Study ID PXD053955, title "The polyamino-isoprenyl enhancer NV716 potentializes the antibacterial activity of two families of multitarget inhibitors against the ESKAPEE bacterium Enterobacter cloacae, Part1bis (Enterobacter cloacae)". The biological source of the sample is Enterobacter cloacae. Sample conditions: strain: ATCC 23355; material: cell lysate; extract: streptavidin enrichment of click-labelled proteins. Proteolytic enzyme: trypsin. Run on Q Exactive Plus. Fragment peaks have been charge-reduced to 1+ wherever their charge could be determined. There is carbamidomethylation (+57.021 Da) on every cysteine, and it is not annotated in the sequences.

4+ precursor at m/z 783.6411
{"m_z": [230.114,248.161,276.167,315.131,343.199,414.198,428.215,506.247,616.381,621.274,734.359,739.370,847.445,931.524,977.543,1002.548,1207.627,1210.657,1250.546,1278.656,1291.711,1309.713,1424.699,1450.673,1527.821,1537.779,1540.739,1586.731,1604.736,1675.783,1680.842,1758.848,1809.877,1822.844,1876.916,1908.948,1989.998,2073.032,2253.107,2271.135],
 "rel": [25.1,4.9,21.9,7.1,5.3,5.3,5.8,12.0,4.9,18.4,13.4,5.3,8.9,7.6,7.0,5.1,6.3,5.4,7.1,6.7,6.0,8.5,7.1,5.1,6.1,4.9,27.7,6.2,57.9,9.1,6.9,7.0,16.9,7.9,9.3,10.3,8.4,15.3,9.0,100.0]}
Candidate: FDVLLVGHLDTVFAPGTVAGRPM[Oxidation]SEDDTR, 90%
Calculated monoisotopic mass: 3130.5393 Da; Mass error: -1.3 ppm; Bonds covered: 7 of 28; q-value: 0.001; Protein: M20 family metallopeptidase (HWQ14_21415, A0A7H8UJM7); Measured neutral mass: 3130.535 Da
Marked peaks:
276.167: y(2)
1210.657: b(11)
1250.546: y(11)
1291.711: b(12)-H2O
1309.713: b(12)
1450.673: y(13)
1527.821: b(14)
1540.739: y(15)-CH4SO
1586.731: y(15)-H2O
1604.736: y(15)
1675.783: y(16)
1758.848: y(17)-CH4SO
1822.844: y(17)